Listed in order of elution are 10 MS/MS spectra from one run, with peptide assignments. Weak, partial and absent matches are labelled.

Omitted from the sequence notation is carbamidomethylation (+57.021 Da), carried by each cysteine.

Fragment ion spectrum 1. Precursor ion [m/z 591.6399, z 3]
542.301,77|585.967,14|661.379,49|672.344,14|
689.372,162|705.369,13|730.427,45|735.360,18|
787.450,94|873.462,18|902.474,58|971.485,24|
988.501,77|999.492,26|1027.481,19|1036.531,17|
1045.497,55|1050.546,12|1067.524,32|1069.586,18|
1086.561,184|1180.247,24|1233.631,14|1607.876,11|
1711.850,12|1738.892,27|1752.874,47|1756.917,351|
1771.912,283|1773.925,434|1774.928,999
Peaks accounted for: b5 at 542.30, precursor-NH3 3+ at 585.97, y8 at 873.46, b10 at 971.49
Putative IDs:
1) NARTVEAASALEQGDLK: 60%
Observed mass: 1771.898 Da

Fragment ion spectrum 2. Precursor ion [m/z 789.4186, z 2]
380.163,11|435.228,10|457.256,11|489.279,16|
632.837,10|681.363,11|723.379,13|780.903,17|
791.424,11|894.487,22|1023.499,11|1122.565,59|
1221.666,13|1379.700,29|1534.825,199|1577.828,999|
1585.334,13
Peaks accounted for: y4 at 489.28, y11 2+ at 632.84, y6 at 723.38, precursor-NH3 2+ at 780.90, y7 at 894.49, y12 at 1379.70, precursor at 1577.83
Putative IDs:
1) VVDAAVEK(carb)AYKGER: 35%
Observed mass: 1576.823 Da

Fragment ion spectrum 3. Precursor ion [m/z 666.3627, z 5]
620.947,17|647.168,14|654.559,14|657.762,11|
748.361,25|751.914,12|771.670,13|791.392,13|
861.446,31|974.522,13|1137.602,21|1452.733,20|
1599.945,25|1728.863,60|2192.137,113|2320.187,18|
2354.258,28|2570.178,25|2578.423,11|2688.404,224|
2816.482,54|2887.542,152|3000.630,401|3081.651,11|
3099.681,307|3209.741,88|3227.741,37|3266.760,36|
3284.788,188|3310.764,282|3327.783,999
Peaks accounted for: y7 at 748.36, y14 2+ at 791.39, y8 at 861.45, y9 at 974.52, y10 at 1137.60, y13 at 1452.73, b15 at 1599.95, y15 at 1728.86, y19 at 2192.14, y20 at 2320.19, b21 at 2354.26, y24 at 2688.40, y25 at 2816.48, y26 at 2887.54, y27 at 3000.63, y28-H2O at 3081.65, y28 at 3099.68, y29-H2O at 3209.74, y29 at 3227.74, precursor at 3327.78
Putative IDs:
1) (carb)-GQVLAKPGTIKPHTKFESEVYILSKDEGGR: 40%
2) GQVLAK(carb)PGTIKPHTKFESEVYILSKDEGGR: 30%
These differ only in where the modification sits.
Observed mass: 3326.777 Da

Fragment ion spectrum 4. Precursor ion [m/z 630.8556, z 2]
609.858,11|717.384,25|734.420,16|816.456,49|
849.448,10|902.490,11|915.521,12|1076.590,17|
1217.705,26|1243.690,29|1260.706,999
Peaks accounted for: y6-NH3 at 717.38, y6 at 734.42, y7 at 849.45, precursor at 1260.71
Putative IDs:
1) (carb)-VRLDYVIPSR: 35%
Observed mass: 1259.697 Da

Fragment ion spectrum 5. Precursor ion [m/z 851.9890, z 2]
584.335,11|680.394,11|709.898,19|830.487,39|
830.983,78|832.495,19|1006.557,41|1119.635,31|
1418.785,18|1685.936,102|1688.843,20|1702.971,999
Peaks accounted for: b5 at 584.34, b6-NH3 at 680.39, y13 2+ at 709.90, y7 at 832.50, y9 at 1006.56, y10 at 1119.64, y13 at 1418.79, precursor at 1702.97
Putative IDs:
1) (carb)-KIDAIISSLSITDKR: 20%
2) K(carb)IDAIISSLSITDKR: 15%
These differ only in where the modification sits.
Observed mass: 1701.963 Da

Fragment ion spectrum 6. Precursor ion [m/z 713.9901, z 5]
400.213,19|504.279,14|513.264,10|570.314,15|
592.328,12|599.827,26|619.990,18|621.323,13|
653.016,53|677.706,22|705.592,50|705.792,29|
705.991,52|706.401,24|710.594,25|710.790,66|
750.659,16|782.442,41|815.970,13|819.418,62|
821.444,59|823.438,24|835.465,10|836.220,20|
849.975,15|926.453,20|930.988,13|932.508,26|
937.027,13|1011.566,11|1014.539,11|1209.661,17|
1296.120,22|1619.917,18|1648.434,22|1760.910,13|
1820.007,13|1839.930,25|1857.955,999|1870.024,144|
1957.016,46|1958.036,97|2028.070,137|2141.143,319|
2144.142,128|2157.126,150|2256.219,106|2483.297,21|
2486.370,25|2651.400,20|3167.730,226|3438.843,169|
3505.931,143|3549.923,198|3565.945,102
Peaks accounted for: no ion series assigned
Putative IDs: unassigned
Observed mass: 3564.914 Da

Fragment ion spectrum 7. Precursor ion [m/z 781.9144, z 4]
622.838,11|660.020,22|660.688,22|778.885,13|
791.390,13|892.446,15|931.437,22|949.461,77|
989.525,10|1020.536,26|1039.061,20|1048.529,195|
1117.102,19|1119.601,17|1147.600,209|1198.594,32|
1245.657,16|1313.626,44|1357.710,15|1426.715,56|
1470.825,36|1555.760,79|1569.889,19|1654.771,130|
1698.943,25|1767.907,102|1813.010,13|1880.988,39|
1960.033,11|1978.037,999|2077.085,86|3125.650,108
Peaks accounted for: b12 2+ at 622.84, y17 3+ at 660.02, y17 2+ at 989.53, y15 at 1767.91, y16 at 1880.99, y17-H2O at 1960.03, y17 at 1978.04
Putative IDs:
1) FPAIIYGGKEAPLAIELDHDK(carb)VMNIQAK: 30%
2) FPAIIYGGKEAPLAIELDHDKVMNIQAK(carb): 5%
These differ only in where the modification sits.
Observed mass: 3123.628 Da

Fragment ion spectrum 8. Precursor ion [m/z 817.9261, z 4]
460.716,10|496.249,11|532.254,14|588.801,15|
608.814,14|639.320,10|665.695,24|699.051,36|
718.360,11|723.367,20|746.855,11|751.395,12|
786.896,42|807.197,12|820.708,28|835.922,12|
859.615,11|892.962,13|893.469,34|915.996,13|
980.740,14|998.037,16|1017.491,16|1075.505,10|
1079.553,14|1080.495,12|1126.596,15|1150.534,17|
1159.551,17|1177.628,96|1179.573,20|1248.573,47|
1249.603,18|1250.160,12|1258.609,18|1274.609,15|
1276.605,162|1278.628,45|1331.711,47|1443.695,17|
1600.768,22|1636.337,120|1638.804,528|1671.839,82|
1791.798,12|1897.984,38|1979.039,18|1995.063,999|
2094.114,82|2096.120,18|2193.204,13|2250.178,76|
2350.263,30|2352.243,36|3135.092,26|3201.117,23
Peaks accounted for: no ion series assigned
Putative IDs: none found
Observed mass: 3267.675 Da

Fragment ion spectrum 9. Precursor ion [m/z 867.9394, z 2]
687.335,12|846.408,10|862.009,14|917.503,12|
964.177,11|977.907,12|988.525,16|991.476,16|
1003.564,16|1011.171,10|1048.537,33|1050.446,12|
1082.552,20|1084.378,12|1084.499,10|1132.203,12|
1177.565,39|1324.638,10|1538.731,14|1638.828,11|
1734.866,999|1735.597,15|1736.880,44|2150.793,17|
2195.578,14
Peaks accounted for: b6 at 687.34, y8 at 917.50, y9 at 1048.54, y10 at 1177.57, y11 at 1324.64, y13 at 1538.73
Putative IDs:
1) PVDVFEMELSDKAVR: 90%
Molecular formula: C76H123N19O25S | Calculated monoisotopic mass: 1733.8658 Da | Mass error: -0.9 ppm | Protein: Universal stress protein G (uspG, Q8XBT3) | Organism: Escherichia coli | Observed mass: 1733.864 Da | Termini: one end was not made by the enzyme | Order not fixed by the main ion series: P1-V2, D3-V4, E8-R15

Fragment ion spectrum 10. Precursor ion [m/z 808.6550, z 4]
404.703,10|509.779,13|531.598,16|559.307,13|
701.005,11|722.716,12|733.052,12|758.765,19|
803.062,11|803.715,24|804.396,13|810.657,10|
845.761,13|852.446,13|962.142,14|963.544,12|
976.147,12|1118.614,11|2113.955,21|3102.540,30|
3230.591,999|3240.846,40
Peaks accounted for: no ion series assigned
Putative IDs: unknown
Observed mass: 3230.591 Da

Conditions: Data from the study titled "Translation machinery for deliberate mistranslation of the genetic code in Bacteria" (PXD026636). Species: Escherichia coli. The study examines whether an unusual prolyl-tRNA synthetase isoform (ProRSx) and its tRNA (tRNAProA), found mainly in plant-pathogenic Streptomyces, let cells read GCU alanine codons as proline. A GFP-mCherry reporter protein was purified from Escherichia coli and analysed by mass spectrometry to detect Ala→Pro substitutions. The sample: material: affinity-purified GFP-mCherry reporter protein; extract: trypsin and chymotrypsin digest. The protein sample was treated with trypsin for digestion. Which instrument? timsTOF Pro.